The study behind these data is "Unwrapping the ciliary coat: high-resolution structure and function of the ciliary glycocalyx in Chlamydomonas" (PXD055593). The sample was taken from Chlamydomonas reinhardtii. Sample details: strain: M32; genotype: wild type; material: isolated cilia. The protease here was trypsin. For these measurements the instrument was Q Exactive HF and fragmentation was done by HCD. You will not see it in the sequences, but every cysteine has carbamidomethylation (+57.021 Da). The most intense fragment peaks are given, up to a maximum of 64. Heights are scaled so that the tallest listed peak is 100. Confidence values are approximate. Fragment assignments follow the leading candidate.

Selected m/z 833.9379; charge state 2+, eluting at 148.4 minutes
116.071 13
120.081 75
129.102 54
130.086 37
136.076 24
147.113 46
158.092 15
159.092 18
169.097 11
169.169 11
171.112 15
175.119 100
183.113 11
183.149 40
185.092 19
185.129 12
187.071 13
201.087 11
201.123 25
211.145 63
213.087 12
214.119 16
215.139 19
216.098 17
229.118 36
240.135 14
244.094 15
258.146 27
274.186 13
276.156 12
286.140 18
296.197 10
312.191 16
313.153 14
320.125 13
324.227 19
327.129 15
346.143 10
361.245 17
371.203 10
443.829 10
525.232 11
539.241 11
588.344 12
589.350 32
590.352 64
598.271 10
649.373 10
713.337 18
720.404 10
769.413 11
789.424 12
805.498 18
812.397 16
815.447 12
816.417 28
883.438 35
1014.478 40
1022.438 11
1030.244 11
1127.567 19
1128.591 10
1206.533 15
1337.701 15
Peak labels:
175.119: y1
713.337: y6
812.397: y7
883.438: y8
1014.478: y9
1127.567: y10
1337.701: y12
229.118: b2
158.092: y1-NH3
201.123: a2
240.135: internal VAS-H2O
258.146: internal VAS
312.191: internal TPL
324.227: internal PLL
Matches:
1. VETPLLMAVASHQDR: 99%
Calculated mass: 1665.8508 Da | Mass error: +6.2 ppm | Share of listed intensity explained: 29% | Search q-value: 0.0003 | Protein: Flagellar associated protein (CHLRE_14g614850v5, A0A2K3CXH6) | Residues: 407-421 | Species: Chlamydomonas reinhardtii | Termini: one end was not made by the enzyme